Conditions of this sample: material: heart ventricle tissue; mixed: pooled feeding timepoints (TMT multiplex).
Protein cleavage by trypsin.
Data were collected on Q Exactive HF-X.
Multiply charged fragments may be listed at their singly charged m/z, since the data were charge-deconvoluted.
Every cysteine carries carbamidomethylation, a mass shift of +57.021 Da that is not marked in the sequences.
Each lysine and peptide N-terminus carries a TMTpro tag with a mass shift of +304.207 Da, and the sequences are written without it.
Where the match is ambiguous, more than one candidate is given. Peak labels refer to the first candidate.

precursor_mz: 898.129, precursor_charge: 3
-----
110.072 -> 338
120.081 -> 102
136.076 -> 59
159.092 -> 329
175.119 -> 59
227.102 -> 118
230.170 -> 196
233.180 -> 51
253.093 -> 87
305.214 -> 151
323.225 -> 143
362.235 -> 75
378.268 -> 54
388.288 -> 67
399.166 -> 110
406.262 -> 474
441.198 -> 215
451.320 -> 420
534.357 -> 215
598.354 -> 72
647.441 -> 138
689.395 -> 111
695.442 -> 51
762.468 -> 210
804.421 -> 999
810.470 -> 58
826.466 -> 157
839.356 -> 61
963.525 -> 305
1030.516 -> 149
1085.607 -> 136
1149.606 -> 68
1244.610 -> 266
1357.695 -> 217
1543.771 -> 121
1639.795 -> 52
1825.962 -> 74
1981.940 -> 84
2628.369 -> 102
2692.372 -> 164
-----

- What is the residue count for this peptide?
  Number of residues: 16.

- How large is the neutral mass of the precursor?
  In daltons, 2691.365, from (m/z − 1.00728) × 3.

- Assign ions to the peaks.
  110.07 is imm. H, 159.09 is imm. W, 227.10 is internal PE, 253.09 is internal HD, 305.21 is intact tag, 378.27 is a_1, 399.17 is internal PWD, 406.26 is b_1, 441.20 is internal DPEV, 451.32 is y_1, 534.36 is y_2-CH4SO, 598.35 is y_2, 647.44 is y_3-CH4SO, 689.40 is b_3, 762.47 is y_4-CH4SO, 804.42 is b_4, 826.47 is y_4, 963.53 is y_5, 1030.52 is b_6, 1085.61 is y_6-CH4SO, 1149.61 is y_6, 1244.61 is b_8, 1357.70 is b_9, 1543.77 is b_10, 1981.94 is b_13, 2692.37 is p

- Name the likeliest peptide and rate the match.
  TPWDPEVDLWWHDIM(ox)K
Match confidence: confident

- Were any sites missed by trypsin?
  Zero.

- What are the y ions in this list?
  y1, y2, y4, y5 and y6.